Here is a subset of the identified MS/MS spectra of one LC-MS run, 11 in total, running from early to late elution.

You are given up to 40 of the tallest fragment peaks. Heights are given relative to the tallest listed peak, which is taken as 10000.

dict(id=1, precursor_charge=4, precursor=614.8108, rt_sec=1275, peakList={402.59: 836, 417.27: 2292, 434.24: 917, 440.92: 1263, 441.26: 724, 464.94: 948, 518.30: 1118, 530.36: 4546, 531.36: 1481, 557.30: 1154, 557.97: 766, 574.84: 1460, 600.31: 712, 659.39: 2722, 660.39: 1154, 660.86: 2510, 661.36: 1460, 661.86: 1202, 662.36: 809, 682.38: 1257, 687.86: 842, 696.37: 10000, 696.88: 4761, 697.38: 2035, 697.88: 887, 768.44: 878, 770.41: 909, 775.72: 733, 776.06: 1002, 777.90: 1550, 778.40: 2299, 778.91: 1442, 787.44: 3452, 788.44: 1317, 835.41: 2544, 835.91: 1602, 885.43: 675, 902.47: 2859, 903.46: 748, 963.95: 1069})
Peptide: RQKQASHAQLGDAYDQEIREL
Est. probability: 99%
Also possible: none in contention
Molecular formula: C103H166N34O36
Theoretical neutral mass: 2455.2204 Da
Matched intensity: 64%
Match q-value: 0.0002
Measured neutral mass: 2455.214 Da
What each peak is: y3 (417.27), b12 3+ (441.26), b9 2+ (518.30), y4 (530.36), y4 iso1 (531.36), b10 2+ (574.84), b16 3+ (600.31), y5 (659.39), y5 iso1 (660.39), b12 2+ (660.86), b6-NH3 or y18 3+ (682.38), b13 2+ (696.37), y6-NH3 (770.41), b14 2+ (777.90), y6 (787.44), y6 iso1 (788.44), b15 2+ (835.41), y7-NH3 (885.43), y7 (902.47), y7 iso1 (903.46), b17 2+ (963.95)

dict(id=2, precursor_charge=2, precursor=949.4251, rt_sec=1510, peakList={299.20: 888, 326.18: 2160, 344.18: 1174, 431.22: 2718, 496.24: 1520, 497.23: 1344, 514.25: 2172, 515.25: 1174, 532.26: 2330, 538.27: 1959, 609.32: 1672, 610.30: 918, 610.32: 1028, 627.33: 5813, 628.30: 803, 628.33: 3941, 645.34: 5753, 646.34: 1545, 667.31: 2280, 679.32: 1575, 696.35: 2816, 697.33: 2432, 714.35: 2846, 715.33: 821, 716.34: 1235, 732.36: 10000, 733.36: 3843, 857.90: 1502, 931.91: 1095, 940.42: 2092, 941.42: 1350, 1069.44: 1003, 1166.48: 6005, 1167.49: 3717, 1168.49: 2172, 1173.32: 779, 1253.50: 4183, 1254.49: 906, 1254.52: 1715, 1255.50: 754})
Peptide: NASASTISPPSSMEEDKF
Est. probability: 90%
Also possible: none in contention
Molecular formula: C79H124N20O32S
Theoretical neutral mass: 1896.8411 Da
Matched intensity: 66%
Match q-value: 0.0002
Measured neutral mass: 1896.836 Da
What each peak is: b4-H2O (326.18), b4 (344.18), b5 (431.22), b6-H2O (514.25), b6 (532.26), y4 (538.27), b7-H2O or y11 2+ (627.33), b7 (645.34), b7 iso1 (646.34), y5 (667.31), b8-H2O (714.35), b8 (732.36), b8 iso1 (733.36), precursor-H2O 2+ (940.42), y9 (1069.44), y10 (1166.48), y10 iso1 (1167.49), y11 (1253.50), y11 iso1 (1254.49)

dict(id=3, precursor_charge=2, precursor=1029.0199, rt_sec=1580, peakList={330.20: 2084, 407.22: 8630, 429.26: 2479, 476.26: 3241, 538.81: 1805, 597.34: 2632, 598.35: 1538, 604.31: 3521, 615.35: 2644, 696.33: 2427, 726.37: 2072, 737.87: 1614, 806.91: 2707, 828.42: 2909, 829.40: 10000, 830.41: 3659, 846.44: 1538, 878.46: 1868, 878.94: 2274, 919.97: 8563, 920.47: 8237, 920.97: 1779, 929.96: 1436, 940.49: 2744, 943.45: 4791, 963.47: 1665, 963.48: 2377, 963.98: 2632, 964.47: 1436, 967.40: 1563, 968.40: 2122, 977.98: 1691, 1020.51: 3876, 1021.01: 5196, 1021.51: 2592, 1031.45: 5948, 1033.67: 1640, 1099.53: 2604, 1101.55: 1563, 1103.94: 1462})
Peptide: TVEVSVETIRNPQQQESL
Est. probability: 90%
Also possible: none in contention
Molecular formula: C86H145N25O33
Theoretical neutral mass: 2056.0437 Da
Matched intensity: 52%
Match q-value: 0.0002
Measured neutral mass: 2056.025 Da
What each peak is: b3 (330.20), b4 (429.26), y4 (476.26), b6-H2O (597.34), y5 (604.31), b6 (615.35), b7-H2O (726.37), b8-NH3 (828.42), y7 (829.40), y7 iso1 (830.41), b16 2+ or y16-H2O 2+ (919.97), b9-H2O (940.49), y8 (943.45), b17 2+ (963.48), precursor-H2O 2+ (1020.51), precursor-NH3 2+ (1021.01), y9 (1099.53)

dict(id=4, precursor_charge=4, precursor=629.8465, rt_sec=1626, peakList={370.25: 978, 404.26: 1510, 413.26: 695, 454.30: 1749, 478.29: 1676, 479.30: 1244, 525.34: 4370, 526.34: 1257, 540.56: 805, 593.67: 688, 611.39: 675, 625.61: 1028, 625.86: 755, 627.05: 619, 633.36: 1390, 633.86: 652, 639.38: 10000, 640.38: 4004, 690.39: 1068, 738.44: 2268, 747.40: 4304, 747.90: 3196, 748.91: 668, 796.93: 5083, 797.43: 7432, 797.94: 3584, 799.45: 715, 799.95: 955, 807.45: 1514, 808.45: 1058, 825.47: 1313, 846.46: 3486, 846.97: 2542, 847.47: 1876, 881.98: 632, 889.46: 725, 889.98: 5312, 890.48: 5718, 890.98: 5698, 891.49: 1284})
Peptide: RVPTANVSVVDLTC[Carbamidomethyl]RLEKPAKY
Est. probability: 90%
Also possible: none in contention
Molecular formula: C110H186N32O33S
Theoretical neutral mass: 2515.3581 Da
Matched intensity: 54%
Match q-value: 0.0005
Measured neutral mass: 2515.357 Da
What each peak is: b8 2+ (413.26), b4 (454.30), y4 (478.29), b5 (525.34), b5 iso1 (526.34), y15 3+ (593.67), a6 (611.39), precursor-H2O 4+ (625.61), y10 2+ (633.36), b6 (639.38), b6 iso1 (640.38), b7 (738.44), y12 2+ (747.40), y13 2+ (796.93), b8-H2O (807.45), b8 (825.47), y14 2+ (846.46), y15 2+ (889.98)

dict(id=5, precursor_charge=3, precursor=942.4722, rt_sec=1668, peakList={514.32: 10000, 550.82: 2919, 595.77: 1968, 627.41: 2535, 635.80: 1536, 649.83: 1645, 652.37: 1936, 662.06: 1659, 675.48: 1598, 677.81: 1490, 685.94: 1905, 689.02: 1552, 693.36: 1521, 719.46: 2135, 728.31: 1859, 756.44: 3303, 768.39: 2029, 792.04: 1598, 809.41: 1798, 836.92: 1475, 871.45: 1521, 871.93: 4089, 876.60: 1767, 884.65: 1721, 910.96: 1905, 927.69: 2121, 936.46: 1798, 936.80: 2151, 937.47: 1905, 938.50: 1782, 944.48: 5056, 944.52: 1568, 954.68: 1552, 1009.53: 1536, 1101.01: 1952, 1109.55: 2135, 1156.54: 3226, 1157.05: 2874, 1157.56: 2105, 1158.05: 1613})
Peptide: RLPKNETDESQIQMAGGDVELPREL
Est. probability: 90%
Also possible: none in contention
Molecular formula: C118H197N35O43S
Theoretical neutral mass: 2824.4025 Da
Matched intensity: 30%
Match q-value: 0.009
Measured neutral mass: 2824.395 Da
What each peak is: y4 (514.32), y5 (627.41), b11 2+ (649.83), y6 (756.44), b15 2+ (871.45), b8-NH3 (937.47), b8 (954.68), y9-H2O (1009.53), b21 2+ (1156.54)

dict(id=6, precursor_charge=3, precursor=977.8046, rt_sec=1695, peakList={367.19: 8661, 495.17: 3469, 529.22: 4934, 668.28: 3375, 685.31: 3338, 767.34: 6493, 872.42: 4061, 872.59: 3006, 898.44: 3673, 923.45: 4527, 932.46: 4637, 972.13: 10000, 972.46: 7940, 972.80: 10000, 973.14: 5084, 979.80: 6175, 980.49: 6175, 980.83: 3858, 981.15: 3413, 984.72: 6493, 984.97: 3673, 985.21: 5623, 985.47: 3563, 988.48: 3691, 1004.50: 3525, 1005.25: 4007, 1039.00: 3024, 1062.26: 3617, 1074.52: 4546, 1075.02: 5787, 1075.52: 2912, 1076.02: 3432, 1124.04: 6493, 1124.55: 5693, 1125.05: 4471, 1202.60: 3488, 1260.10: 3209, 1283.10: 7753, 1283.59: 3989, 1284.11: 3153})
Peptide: GNNQDGVVASQPARVVDEREQMAISGGF
Est. probability: 90%
Also possible: none in contention
Molecular formula: C121H195N39O44S
Theoretical neutral mass: 2930.3941 Da
Matched intensity: 29%
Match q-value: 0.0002
Measured neutral mass: 2930.392 Da
What each peak is: y4 (367.19), b5 (529.22), b7 (685.31), precursor-H2O 3+ (972.13), y19 2+ (1039.00), y20 2+ (1075.02), y21 2+ (1124.04), y23 2+ (1202.60), y24 2+ (1260.10), b24 2+ (1283.10)

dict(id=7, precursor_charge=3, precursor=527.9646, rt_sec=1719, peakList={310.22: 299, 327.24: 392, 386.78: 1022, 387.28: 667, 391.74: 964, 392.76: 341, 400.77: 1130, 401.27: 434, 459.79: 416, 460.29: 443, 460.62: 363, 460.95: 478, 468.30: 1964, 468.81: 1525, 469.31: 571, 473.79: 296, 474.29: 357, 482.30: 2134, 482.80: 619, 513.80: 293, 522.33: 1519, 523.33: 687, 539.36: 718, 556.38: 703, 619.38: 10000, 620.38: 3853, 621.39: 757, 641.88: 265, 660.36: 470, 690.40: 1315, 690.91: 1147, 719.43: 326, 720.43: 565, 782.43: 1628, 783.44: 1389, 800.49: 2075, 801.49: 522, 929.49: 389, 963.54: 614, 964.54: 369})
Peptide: KRTLGPFYPSRLF
Est. probability: 90%
Also possible: none in contention
Molecular formula: C76H116N20O17
Theoretical neutral mass: 1580.8827 Da
Matched intensity: 64%
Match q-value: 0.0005
Measured neutral mass: 1580.872 Da
What each peak is: y5 2+ (310.22), b6 2+ (327.24), y6 2+ or b7-H2O 2+ (391.74), b7 2+ (400.77), b8 2+ or b4-NH3 (482.30), y8 2+ (513.80), y4 (522.33), y4 iso1 (523.33), b5-NH3 (539.36), b5 (556.38), y5 (619.38), y5 iso1 (620.38), y6 (782.43), b7 (800.49), b7 iso1 (801.49), y7 (929.49), b8 (963.54), b8 iso1 (964.54)

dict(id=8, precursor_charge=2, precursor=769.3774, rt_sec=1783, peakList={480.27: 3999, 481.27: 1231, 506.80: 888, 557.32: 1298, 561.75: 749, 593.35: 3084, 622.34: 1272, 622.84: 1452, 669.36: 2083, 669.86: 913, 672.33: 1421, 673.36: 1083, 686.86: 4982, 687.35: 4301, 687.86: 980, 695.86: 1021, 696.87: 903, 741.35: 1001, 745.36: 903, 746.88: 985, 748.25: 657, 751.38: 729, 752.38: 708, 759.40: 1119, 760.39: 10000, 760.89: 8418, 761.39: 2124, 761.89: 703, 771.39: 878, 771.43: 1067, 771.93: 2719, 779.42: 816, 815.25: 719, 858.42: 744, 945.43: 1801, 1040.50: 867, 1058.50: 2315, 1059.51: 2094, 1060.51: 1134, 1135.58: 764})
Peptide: EALKDDSWLKGEF
Est. probability: 99%
Also possible: none in contention
Molecular formula: C70H104N16O23
Theoretical neutral mass: 1536.7460 Da
Matched intensity: 50%
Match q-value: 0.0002
Measured neutral mass: 1536.740 Da
What each peak is: y4 (480.27), y4 iso1 (481.27), b5 (557.32), y5 (593.35), b11 2+ (622.34), y11 2+ (669.36), b6 (672.33), b12 2+ (686.86), b7-H2O (741.35), b7 (759.40), precursor-H2O 2+ (760.39), y6 (779.42), b8 (945.43), b9-H2O (1040.50), b9 (1058.50)

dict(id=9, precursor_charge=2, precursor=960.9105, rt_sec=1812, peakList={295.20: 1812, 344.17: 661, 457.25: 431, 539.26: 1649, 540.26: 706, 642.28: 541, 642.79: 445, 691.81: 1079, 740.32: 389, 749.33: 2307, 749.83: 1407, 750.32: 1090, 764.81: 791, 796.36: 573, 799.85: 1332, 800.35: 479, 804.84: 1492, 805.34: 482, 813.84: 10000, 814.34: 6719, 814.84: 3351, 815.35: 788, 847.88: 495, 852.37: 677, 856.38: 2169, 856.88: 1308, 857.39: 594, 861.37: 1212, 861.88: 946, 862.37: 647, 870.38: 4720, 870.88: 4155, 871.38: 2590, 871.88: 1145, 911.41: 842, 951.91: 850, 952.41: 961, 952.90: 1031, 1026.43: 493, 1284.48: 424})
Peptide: TTMGDRFTDEEVDELY
Est. probability: 90%
Also possible: none in contention
Molecular formula: C81H121N19O33S
Theoretical neutral mass: 1919.8095 Da
Matched intensity: 37%
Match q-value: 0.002
Measured neutral mass: 1919.806 Da
What each peak is: y2 (295.20), y4 (539.26), y4 iso1 (540.26), b11 2+ (642.28), b12 2+ (691.81), y6-H2O or b13 2+ (749.33), b14 2+ (813.84), b15 2+ (870.38), precursor-H2O 2+ (951.91)

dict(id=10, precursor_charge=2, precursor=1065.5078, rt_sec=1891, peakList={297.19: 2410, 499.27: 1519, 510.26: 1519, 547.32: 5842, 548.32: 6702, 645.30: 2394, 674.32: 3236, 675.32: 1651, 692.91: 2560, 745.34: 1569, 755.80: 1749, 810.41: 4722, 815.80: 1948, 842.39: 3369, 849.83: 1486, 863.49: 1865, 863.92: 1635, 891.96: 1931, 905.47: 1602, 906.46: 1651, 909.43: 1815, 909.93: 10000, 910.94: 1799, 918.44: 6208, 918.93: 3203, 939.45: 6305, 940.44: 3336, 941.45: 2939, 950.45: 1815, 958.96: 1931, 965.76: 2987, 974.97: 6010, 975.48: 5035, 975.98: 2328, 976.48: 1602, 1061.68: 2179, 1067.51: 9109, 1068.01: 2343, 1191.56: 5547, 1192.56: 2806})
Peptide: HLPQAPPYTDAPPAYSELY
Est. probability: 90%
Also possible: none in contention
Molecular formula: C100H140N22O30
Theoretical neutral mass: 2129.0106 Da
Matched intensity: 39%
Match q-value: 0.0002
Measured neutral mass: 2129.001 Da
What each peak is: b5 (547.32), y5 (674.32), y5 iso1 (675.32), y6 (745.34), b15 2+ (810.41), y7 (842.39), b17 2+ (918.44), y8 (939.45), y8 iso1 (940.44), b18 2+ (974.97), b11 (1191.56), b11 iso1 (1192.56)

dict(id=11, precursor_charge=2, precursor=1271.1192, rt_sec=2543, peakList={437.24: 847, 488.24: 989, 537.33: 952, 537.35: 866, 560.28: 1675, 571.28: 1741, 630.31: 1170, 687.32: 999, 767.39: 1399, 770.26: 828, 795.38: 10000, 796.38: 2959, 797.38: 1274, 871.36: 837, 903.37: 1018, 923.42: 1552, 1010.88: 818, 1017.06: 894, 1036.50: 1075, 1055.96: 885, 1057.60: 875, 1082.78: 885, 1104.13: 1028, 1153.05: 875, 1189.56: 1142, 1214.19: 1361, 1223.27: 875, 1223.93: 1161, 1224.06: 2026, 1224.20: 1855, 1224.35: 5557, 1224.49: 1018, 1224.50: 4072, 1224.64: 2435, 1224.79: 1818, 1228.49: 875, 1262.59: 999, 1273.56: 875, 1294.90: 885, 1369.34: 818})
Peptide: MAPSPSPVTPAQNNLLQPNFEAAF
Est. probability: 90%
Also possible: none in contention
Molecular formula: C114H173N29O35S
Theoretical neutral mass: 2540.2370 Da
Matched intensity: 30%
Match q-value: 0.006
Measured neutral mass: 2540.224 Da
What each peak is: y4 (437.24), b6 (571.28), b8 (767.39), y7 (795.38), y7 iso1 (796.38), y8 (923.42), y9 or b11 (1036.50)

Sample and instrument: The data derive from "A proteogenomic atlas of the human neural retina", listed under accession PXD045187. The sample was taken from Homo sapiens. The sample: material: neural retina; clinical group: healthy (no visual impairment). Protease: chymotrypsin. Note that the instrument was timsTOF Pro 2. Fragment tolerance: 0.5 m/z.